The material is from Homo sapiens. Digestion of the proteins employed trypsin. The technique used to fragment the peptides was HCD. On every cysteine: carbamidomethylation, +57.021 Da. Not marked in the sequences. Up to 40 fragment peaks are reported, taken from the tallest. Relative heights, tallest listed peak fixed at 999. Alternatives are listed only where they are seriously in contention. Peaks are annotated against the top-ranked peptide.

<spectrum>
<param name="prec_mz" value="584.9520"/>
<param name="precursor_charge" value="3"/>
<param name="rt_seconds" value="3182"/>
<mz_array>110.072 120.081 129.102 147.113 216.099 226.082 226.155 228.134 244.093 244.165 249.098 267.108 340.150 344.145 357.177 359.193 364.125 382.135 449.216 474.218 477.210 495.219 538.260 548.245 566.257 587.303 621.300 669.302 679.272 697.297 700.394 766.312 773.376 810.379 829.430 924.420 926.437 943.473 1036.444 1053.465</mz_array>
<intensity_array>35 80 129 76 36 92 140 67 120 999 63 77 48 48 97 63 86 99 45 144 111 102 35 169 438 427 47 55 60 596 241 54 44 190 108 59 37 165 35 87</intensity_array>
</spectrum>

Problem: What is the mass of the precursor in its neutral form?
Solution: The m/z less the proton mass (1.00728), all multiplied by 3, is 1751.834 Da.

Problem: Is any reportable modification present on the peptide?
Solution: Yes: deamidation on Q9.

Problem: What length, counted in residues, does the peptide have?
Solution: Number of residues: 15.

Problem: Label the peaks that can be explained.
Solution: 147.113 y1 | 244.165 y2 | 359.193 y3 | 474.218 y4 | 587.303 y5 | 700.394 y6 | 829.430 y7 | 943.473 y8 | 267.108 b2 | 382.135 b3 | 495.219 b4 | 566.257 b5 | 697.297 b6 | 810.379 b7 | 924.420 b8 | 1053.465 b9 | 129.102 y1-H2O | 226.155 y2-H2O | 249.098 b2-H2O | 364.125 b3-H2O | 477.210 b4-H2O | 548.245 b5-H2O | 340.150 b6-H2O^2 | 1036.444 b9-NH3 | 538.260 a5 | 669.302 a6 | 216.099 int(NQ(+0.98)-CO) | 228.134 int(IN) | 244.093 int(NQ(+0.98)) | 344.145 int(LDD) | 357.177 int(INQ(+0.98)) | 110.072 Imm-H

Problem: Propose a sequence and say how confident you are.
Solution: EHDLAMINQ(+0.98)LLDDPK
Assignment confidence: very high

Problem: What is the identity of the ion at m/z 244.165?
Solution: The ion y2 gives the peak at m/z 244.165; it corresponds to the last 2 residues (PK), charge 1+.

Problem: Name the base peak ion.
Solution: m/z 244.165 is identified as y2, representing the last 2 residues (PK), charge 1+.

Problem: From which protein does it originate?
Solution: Interactor protein for cytohesin exchange factors 1 (IPCEF1, Q8WWN9), residues 370 to 384 (not unique: other genes encoding it, 1).